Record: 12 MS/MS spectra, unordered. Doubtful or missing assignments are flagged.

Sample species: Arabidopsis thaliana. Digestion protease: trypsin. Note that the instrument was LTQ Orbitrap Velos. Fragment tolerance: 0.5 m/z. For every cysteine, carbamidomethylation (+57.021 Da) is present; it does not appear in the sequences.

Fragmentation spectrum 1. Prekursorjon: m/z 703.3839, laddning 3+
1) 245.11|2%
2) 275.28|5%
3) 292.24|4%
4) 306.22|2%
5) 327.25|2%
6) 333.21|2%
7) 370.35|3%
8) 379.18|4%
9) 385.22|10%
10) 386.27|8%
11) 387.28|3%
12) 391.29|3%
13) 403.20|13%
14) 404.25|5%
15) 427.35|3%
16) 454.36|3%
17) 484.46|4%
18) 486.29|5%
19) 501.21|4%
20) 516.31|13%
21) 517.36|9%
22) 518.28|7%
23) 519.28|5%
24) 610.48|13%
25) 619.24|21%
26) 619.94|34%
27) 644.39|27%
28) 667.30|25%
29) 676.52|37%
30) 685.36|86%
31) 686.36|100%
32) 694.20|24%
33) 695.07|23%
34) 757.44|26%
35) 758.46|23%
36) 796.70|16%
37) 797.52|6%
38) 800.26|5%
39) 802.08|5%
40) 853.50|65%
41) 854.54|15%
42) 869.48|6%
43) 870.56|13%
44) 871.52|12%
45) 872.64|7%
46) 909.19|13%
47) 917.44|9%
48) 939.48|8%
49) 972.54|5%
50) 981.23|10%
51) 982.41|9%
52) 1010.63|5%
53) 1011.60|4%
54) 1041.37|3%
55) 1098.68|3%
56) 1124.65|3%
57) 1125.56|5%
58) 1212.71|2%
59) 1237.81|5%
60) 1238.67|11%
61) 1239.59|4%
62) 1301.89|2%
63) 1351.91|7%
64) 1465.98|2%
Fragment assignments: 275.28 = y2 +QK | 403.20 = y3 +Q | 516.31 = y4 +I | 644.39 = y5 +Q | 757.44 = y6 +L | 870.56 = y7 +L | 1098.68 = y9 +N[+0.9840]L | 694.20 = y12^2 +FAA | 909.19 = y16^2 | 292.24 = b2 +YQ | 379.18 = b3 +S | 939.48 = b8 | 1010.63 = b9 +A | 1125.56 = b10 +N[+0.9840] | 1238.67 = b11 +L | 619.94 = b11^2 | 676.52 = b12^2 +L | 796.70 = b14^2 +LQ | 853.50 = b15^2 +I | 917.44 = b16^2 +Q | 385.22 = y3-H2O | 667.30 = b12-H2O^2 | 1011.60 = b9 13C | 1239.59 = b11 13C
Proposed peptide: YQSTLQFAAN[+0.9840]LLLQIQQK
Chance of being right: 95%

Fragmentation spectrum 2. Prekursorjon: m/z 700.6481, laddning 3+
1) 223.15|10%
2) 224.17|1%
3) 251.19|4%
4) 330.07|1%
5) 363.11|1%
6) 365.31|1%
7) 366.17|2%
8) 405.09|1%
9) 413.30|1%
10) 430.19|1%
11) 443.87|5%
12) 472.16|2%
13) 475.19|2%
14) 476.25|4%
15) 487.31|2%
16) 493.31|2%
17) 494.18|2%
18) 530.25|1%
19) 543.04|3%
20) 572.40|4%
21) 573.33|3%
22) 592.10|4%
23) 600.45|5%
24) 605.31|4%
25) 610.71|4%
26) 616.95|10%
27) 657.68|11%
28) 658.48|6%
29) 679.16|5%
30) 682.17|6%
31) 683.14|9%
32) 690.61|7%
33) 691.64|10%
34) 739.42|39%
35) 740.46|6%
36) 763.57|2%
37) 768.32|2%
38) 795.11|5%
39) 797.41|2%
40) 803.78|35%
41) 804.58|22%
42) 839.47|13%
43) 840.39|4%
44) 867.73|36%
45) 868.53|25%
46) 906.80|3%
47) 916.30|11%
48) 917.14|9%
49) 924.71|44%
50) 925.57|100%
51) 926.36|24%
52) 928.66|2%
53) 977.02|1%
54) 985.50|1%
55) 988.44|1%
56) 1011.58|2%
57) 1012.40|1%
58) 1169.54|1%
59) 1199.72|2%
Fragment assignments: 572.40 = y4 | 443.87 = y7^2 +GKE | 543.04 = y9^2 +VV | 1199.72 = y10 +D | 600.45 = y10^2 | 657.68 = y11^2 +N[+0.9840] | 739.42 = y12^2 +Y | 803.78 = y13^2 +E | 839.47 = y14^2 +A | 867.73 = y15^2 +G | 925.57 = y16^2 +N[+0.9840] | 251.19 = b2 +SY | 366.17 = b3 +N[+0.9840] | 683.14 = y5-H2O | 795.11 = y13-H2O^2 | 916.30 = y16-H2O^2 | 476.25 = b5-H2O | 605.31 = b6-H2O | 768.32 = b7-H2O | 223.15 = a2
Proposed peptide: SYN[+0.9840]GAEYN[+0.9840]DVVGKEPNWR
Chance of being right: 98%

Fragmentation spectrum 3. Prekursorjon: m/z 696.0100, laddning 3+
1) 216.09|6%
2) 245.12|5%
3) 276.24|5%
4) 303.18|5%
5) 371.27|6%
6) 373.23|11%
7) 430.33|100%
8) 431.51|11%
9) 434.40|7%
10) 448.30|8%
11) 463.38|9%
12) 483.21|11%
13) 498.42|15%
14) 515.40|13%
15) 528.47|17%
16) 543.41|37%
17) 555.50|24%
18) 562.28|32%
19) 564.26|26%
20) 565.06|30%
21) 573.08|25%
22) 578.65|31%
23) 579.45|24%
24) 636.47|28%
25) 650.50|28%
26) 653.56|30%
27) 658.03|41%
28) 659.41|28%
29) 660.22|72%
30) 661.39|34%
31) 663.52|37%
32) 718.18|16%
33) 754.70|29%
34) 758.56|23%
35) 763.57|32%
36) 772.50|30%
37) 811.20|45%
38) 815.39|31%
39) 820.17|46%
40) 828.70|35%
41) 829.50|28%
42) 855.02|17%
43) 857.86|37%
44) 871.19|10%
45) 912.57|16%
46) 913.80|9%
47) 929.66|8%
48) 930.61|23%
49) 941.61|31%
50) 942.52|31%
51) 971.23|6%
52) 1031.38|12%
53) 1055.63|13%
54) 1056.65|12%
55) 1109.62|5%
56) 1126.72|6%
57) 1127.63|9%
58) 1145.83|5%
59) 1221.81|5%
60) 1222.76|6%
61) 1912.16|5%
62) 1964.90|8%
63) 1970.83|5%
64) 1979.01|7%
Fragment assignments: 276.24 = y2 +TR | 373.23 = y3 +P | 430.33 = y4 +G | 543.41 = y5 +I | 758.56 = y8 +GGT | 815.39 = y9 +G | 929.66 = y10 +N | 573.08 = y12^2 +NT | 658.03 = y14^2 +GL | 636.47 = b12^2 | 828.70 = b17^2 | 857.86 = b18^2 +G | 1912.16 = b20 +PT | 912.57 = y10-NH3 | 1126.72 = y12-H2O | 1127.63 = y12-NH3 | 763.57 = b16-H2O^2 | 820.17 = b17-H2O^2 | 564.26 = y12-NH3^2 or y12-H2O^2 | 772.50 = b16^2 or b7 | 431.51 = y4 13C
Proposed peptide: KLDENGN[+0.9840]GLNTNGGGTIGPTR
Chance of being right: 50%
Other candidates: KLDENGNGLNTN[+0.9840]GGGTIGPTR (confidence 25%); KLDEN[+0.9840]GNGLNTNGGGTIGPTR (confidence 15%)

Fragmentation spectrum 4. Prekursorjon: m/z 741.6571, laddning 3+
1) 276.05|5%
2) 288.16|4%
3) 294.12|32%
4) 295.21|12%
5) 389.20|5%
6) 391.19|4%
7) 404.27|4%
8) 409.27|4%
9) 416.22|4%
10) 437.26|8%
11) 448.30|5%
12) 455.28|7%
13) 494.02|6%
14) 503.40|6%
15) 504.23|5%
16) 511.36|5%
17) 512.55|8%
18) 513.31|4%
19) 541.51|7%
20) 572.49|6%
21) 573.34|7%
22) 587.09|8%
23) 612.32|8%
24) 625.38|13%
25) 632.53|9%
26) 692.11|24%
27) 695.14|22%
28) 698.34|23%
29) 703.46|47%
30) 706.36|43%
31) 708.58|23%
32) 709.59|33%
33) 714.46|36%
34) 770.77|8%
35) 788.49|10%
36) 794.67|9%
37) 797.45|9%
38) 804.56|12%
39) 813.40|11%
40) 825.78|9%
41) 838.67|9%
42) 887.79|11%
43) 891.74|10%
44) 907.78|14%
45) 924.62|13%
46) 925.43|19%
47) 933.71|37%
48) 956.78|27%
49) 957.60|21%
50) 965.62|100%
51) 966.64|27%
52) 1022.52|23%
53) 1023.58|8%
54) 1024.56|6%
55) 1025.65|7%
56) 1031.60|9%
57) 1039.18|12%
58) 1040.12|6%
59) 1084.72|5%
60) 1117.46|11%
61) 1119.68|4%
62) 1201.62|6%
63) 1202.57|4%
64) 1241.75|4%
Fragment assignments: 294.12 = y2 +FK | 409.27 = y3 +D | 788.49 = y6 +SYE | 925.43 = y7 +H | 1022.52 = y8 +P | 706.36 = y11^2 +PQ[+0.9840]Y | 455.28 = b8^2 | 1201.62 = b10 +Q[+0.9840]Y | 907.78 = b15^2 | 965.62 = b16^2 +D | 1039.18 = b17^2 +F | 391.19 = y3-H2O | 416.22 = b4-NH3 | 709.59 = b12-H2O^2 | 1023.58 = y8 13C | 1202.57 = b10 13C
Proposed peptide: NGNM[+15.9949]NHKPQ[+0.9840]YPHSYEDFK
Chance of being right: 40%
Other candidates: N[+0.9840]GNM[+15.9949]NHKPQYPHSYEDFK (confidence 35%)

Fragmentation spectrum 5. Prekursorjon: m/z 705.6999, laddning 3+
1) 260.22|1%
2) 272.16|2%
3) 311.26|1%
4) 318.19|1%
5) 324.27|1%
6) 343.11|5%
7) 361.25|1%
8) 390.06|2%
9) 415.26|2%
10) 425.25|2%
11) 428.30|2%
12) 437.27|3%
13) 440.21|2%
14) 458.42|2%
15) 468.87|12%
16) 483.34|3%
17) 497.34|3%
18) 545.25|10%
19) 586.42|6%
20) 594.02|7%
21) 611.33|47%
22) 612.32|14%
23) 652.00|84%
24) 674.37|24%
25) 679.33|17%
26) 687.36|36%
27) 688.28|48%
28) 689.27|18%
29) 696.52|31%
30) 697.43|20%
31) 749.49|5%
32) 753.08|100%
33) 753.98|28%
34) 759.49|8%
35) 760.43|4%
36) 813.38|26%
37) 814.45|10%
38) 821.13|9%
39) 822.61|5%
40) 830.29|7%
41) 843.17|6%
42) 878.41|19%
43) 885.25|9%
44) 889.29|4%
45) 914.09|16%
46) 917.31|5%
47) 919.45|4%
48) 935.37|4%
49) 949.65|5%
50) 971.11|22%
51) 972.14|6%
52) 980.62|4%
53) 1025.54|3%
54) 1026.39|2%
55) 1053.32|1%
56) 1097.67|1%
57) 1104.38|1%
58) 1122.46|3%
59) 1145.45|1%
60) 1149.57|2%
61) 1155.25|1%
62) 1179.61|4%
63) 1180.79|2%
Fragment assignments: 611.33 = y4 | 813.38 = y6 +SD | 1025.54 = y8 +PD | 1122.46 = y9 +P | 1179.61 = y10 +G | 343.11 = b4 | 468.87 = b9^2 | 497.34 = b10^2 +G | 652.00 = b13^2 +PPD | 753.08 = b15^2 +SD | 971.11 = b18^2 +HIW | 919.45 = b9-NH3 | 612.32 = y4 13C | 814.45 = y6 13C | 1026.39 = y8 13C | 1180.79 = y10 13C
Proposed peptide: [+27.9949]-GSVAARPIRGPPDSDHIWR
Chance of being right: 45%
Other candidates: GS[+27.9949]VAARPIRGPPDSDHIWR (confidence 40%)

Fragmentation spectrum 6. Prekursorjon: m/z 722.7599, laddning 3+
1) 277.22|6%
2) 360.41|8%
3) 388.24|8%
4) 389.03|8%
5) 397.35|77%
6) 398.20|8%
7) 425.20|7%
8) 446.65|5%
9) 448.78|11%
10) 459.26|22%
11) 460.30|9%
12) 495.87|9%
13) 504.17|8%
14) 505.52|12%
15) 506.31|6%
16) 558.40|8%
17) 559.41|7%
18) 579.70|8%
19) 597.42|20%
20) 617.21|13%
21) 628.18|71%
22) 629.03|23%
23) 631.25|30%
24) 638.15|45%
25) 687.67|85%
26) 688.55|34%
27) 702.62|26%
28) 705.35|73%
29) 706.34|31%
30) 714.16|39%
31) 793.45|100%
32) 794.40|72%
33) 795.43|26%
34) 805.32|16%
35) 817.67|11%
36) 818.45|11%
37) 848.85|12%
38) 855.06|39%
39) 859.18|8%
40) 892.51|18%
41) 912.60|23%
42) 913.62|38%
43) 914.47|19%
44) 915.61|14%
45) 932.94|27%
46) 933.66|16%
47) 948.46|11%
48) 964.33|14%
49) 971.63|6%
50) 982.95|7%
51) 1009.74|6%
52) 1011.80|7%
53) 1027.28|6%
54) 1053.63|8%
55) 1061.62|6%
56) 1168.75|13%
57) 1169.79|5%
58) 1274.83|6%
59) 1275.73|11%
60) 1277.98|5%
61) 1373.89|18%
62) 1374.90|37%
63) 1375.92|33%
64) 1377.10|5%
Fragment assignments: 425.20 = y3 +SYR | 793.45 = y7 | 397.35 = y7^2 | 892.51 = y8 +V | 628.18 = y12^2 | 805.32 = y15^2 +LKL | 932.94 = y18^2 +GVV | 459.26 = b4 | 558.40 = b5 +V | 912.60 = b8 +LKL | 1009.74 = b9 +P | 505.52 = b9^2 | 1274.83 = b12 +PPA | 638.15 = b12^2 | 1373.89 = b13 +V | 687.67 = b13^2 | 460.30 = b4 13C
Proposed peptide: [+26.0157]-LYGVVLKLPPPAVPVTASYR
Chance of being right: 70%

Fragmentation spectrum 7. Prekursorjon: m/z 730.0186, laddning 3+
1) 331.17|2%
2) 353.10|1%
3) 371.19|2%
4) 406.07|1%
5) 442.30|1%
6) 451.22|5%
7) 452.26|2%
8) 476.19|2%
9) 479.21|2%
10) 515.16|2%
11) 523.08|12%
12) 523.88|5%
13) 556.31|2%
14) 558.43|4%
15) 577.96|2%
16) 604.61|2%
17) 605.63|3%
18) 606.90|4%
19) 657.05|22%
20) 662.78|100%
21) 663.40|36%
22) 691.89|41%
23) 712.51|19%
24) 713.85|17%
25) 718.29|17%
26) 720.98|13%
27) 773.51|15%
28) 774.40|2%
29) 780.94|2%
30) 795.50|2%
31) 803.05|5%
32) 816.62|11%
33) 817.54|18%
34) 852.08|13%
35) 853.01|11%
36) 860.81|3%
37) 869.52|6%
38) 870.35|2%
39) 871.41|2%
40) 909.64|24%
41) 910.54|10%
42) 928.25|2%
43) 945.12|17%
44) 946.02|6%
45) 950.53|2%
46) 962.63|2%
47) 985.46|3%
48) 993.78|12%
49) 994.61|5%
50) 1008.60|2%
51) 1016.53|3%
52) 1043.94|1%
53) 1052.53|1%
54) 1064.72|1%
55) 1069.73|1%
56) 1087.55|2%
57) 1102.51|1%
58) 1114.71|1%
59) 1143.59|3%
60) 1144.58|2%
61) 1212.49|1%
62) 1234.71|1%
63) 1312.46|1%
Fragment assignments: 451.22 = y3 +YIR | 523.08 = y8^2 | 773.51 = y12^2 | 816.62 = y13^2 +S | 909.64 = y15^2 +NA | 606.90 = y15^3 | 945.12 = y16^2 +A | 993.78 = y17^2 +P | 662.78 = y17^3 | 691.89 = y18^3 +S | 1143.59 = b11 | 869.52 = b16^2 | 803.05 = b15-H2O^2 | 657.05 = y17-H2O^3 or y17-NH3^3 | 452.26 = y3 13C | 1144.58 = b11 13C
Proposed peptide: DSPANASHSLYPPREN[+0.9840]YIR
Chance of being right: 90%

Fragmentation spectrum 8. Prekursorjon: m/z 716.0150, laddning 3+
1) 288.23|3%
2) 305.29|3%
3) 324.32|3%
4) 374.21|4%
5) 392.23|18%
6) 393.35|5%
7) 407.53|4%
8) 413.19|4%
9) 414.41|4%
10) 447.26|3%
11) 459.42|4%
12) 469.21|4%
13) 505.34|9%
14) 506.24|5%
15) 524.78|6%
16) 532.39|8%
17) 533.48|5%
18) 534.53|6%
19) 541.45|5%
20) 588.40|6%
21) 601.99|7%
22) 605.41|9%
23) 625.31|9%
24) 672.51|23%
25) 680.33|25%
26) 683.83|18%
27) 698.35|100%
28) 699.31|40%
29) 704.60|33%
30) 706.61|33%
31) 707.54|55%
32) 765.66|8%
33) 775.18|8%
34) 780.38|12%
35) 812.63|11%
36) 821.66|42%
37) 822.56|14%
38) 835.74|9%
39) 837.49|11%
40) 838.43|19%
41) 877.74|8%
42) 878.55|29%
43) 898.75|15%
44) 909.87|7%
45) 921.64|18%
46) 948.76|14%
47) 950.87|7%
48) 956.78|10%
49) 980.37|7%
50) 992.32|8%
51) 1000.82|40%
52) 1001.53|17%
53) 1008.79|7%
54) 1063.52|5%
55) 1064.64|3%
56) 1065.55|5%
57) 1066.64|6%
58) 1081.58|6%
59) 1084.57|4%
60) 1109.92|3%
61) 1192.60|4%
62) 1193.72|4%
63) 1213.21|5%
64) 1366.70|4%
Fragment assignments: 305.29 = y3 +ASK | 392.23 = y4 +S | 505.34 = y5 +I | 780.38 = y7 +QF | 605.41 = y11^2 | 704.60 = y13^2 +VV | 625.31 = b6 | 838.43 = b8 +NV | 1066.64 = b10 +VE | 1366.70 = b13 +GNE | 683.83 = b13^2 | 821.66 = b15^2 +QF | 877.74 = b16^2 +I | 921.64 = b17^2 +S | 956.78 = b18^2 +A | 1000.82 = b19^2 +S | 288.23 = y3-NH3 | 374.21 = y4-H2O | 1063.52 = y10-NH3 | 1192.60 = y11-NH3 | 524.78 = b10-H2O^2 | 812.63 = b15-H2O^2 | 393.35 = y4 13C | 1064.64 = y10-NH3 13C
Proposed peptide: LGEDN[-17.0265]INVVEGNEQFISASK
Chance of being right: 30%
Other candidates: LGEDNINVVEGN[-17.0265]EQFISASK (confidence 20%); LGEDNIN[-17.0265]VVEGNEQFISASK (confidence 20%)

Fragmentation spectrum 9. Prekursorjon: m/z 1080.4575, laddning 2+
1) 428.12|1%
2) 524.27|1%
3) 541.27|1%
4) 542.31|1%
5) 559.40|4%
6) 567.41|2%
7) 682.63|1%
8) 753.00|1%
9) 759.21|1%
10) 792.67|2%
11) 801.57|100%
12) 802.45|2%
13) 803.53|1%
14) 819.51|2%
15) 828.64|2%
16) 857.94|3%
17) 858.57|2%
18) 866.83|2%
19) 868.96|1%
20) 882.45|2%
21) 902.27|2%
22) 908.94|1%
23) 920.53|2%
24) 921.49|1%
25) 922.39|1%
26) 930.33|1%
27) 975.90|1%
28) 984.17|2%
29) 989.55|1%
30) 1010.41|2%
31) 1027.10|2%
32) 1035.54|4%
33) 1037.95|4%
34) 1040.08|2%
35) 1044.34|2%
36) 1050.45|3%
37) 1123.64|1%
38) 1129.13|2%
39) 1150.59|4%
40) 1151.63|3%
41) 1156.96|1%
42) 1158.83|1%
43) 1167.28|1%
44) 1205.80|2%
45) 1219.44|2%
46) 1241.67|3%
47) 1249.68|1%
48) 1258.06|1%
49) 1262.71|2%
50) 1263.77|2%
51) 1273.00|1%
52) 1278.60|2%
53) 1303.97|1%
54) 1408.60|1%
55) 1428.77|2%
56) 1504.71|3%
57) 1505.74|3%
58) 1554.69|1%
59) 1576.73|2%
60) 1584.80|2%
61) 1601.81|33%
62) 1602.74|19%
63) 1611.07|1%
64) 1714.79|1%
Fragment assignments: 1035.54 = y9 | 1150.59 = y10 +D | 1278.60 = y11 +Q | 1504.71 = y13 +PE | 1601.81 = y14 +P | 801.57 = y14^2 | 857.94 = y15^2 +L | 559.40 = b5 | 1010.41 = b9 | 1428.77 = b13 | 1151.63 = y10 13C | 1505.74 = y13 13C | 1602.74 = y14 13C
Proposed peptide: SNDELPPEQDDTSFYSGMK
Chance of being right: 99%

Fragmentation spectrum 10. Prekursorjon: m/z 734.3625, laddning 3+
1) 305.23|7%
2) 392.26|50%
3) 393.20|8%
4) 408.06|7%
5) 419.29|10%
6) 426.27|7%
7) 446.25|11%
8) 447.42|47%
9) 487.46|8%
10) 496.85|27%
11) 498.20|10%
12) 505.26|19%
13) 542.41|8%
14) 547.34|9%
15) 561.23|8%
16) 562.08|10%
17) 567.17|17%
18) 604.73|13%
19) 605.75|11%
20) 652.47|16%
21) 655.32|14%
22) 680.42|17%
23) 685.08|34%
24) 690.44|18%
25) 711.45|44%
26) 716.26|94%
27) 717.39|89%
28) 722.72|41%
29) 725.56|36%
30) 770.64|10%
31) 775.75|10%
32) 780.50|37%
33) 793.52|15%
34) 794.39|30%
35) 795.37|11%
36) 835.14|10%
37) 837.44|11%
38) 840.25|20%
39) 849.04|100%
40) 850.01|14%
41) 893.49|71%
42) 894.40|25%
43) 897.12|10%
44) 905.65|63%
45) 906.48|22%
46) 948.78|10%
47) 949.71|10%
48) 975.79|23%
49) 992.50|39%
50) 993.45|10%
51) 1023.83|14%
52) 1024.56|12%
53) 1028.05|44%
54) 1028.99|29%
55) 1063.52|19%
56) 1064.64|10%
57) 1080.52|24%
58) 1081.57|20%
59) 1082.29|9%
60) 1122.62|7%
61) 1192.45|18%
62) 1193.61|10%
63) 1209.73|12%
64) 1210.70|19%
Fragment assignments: 505.26 = y4 | 780.50 = y6 +FQ | 893.49 = y7 +L | 447.42 = y7^2 | 604.73 = b10^2 | 655.32 = b11^2 +T | 711.45 = b12^2 +L | 849.04 = b14^2 +FQ | 1028.05 = b17^2 +NS[+27.9949]E | 487.46 = y4-H2O | 897.12 = b15-H2O^2 | 894.40 = y7 13C
Proposed peptide: VPIMLRSSYCTLFQNS[+27.9949]EK
Chance of being right: 20%
Other candidates: VPIMLRSSYCTLFQNSEK[+27.9949] (confidence 15%)

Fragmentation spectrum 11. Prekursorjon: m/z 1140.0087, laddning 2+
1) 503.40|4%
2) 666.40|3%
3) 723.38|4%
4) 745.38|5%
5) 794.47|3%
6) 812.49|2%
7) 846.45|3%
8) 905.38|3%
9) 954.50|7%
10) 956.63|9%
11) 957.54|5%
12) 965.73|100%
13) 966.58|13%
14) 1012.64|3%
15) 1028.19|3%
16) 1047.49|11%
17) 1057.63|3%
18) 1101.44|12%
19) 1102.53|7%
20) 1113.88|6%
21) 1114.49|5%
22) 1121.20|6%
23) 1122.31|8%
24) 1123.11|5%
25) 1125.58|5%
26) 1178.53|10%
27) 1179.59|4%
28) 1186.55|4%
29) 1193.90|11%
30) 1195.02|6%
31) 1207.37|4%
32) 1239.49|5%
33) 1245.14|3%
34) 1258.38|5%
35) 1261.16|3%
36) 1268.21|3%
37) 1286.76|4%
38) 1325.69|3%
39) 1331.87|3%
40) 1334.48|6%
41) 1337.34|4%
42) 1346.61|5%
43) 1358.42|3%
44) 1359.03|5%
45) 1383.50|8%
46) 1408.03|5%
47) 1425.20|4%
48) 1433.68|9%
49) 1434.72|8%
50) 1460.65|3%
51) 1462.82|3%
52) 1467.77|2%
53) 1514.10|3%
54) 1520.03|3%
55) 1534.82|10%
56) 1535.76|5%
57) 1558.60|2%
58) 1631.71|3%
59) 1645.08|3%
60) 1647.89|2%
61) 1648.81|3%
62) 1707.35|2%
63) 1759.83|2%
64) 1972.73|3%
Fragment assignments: 503.40 = y5 | 666.40 = y6 +Y | 723.38 = y7 +G | 794.47 = y8 +A | 954.50 = y9 +C | 1101.44 = y10 +F | 1346.61 = y12 +NM | 1433.68 = y13 +S | 1534.82 = y14 +T | 1647.89 = y15 +I | 965.73 = y18^2 +PGQ | 745.38 = b7 | 846.45 = b8 +T | 1047.49 = b10 +SN | 1178.53 = b11 +M | 1325.69 = b12 +F | 956.63 = y18-H2O^2 | 1467.77 = b13-H2O | 1759.83 = b16-NH3 | 905.38 = a9 | 1102.53 = y10 13C | 1179.59 = b11 13C | 1434.72 = y13 13C | 1535.76 = y14 13C | 1648.81 = y15 13C
Proposed peptide: [+27.9949]-SAYPGQITSNMFCAGYLEGGK
Chance of being right: 70%
Other candidates: S[+27.9949]AYPGQITSNMFCAGYLEGGK (confidence 15%)

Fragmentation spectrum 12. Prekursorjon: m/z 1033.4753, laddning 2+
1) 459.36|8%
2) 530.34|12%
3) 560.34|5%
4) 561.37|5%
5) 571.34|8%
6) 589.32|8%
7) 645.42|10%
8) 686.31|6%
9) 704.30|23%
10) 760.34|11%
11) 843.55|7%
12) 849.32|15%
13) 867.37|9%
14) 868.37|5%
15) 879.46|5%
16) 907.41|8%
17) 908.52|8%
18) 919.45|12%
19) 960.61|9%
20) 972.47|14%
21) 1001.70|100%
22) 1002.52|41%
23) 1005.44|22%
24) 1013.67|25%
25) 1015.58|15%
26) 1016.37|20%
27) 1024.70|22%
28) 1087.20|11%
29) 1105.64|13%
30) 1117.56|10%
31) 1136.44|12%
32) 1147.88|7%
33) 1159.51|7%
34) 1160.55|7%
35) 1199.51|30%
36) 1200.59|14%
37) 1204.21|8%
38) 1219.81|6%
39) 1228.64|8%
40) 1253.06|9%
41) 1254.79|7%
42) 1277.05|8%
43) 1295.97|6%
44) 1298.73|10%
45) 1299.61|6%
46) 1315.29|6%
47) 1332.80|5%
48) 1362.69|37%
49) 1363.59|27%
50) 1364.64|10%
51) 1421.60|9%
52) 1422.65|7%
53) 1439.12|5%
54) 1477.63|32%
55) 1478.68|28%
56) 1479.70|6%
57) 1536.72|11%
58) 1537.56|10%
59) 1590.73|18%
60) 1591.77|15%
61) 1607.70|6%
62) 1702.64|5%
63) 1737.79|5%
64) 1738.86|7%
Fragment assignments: 459.36 = y4 | 530.34 = y5 +A | 645.42 = y6 +D | 760.34 = y7 +D | 907.41 = y8 +M[+15.9949] | 1199.51 = y10 +YE | 1362.69 = y11 +Y | 1477.63 = y12 +D | 1590.73 = y13 +I | 1737.79 = y14 +F | 589.32 = b5 | 704.30 = b6 +D | 867.37 = b7 +Y | 1159.51 = b9 +YE | 1421.60 = b11 +M[+15.9949]D | 1536.72 = b12 +D | 1607.70 = b13 +A | 960.61 = b16^2 +LQA | 571.34 = b5-H2O | 686.31 = b6-H2O | 849.32 = b7-H2O | 1702.64 = b14-H2O | 561.37 = a5 | 1024.70 = parent-H2O^2 | 868.37 = b7 13C | 1160.55 = b9 13C | 1200.59 = y10 13C | 1363.59 = y11 13C | 1422.65 = b11 13C | 1478.68 = y12 13C | 1537.56 = b12 13C | 1591.77 = y13 13C | 1738.86 = y14 13C
Proposed peptide: [+27.9949]-KTAFIDYYEM[+15.9949]DDALQAK
Chance of being right: 50%
Other candidates: KT[+27.9949]AFIDYYEM[+15.9949]DDALQAK (confidence 30%); K[+27.9949]TAFIDYYEM[+15.9949]DDALQAK (confidence 5%)